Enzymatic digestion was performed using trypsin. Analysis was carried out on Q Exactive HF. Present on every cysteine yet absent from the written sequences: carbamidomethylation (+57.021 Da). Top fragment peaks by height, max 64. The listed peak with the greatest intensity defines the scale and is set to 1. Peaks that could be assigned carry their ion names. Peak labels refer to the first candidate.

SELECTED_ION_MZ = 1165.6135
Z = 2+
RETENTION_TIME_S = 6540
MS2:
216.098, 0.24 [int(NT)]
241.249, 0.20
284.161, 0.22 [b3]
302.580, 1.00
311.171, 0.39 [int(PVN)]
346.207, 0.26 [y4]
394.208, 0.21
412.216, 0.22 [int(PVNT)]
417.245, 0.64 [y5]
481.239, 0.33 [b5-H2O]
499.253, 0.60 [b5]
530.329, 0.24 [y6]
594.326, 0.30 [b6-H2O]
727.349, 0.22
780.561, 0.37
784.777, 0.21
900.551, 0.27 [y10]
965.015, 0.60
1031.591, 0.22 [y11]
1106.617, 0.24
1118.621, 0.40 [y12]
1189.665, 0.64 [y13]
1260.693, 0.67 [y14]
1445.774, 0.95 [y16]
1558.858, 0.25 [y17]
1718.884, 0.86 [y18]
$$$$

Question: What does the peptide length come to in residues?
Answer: 24 residues.

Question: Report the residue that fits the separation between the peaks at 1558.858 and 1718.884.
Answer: The residue mass of cysteine (C) with carbamidomethylation is 160.031, which matches the gap of 160.026.

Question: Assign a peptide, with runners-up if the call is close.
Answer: SPVNTICLGQAASMGSLLLAAGAK - near certain, 99%

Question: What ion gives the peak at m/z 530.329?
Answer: The ion y6 gives the peak at m/z 530.329; it corresponds to the last 6 residues (LAAGAK), charge 1+.

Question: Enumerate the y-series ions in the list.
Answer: y4, y5, y6, y10, y11, y12, y13, y14, y16, y17 and y18.

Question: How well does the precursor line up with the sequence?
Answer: The m/z calculates to 1165.6140, so the error is -0.4 ppm.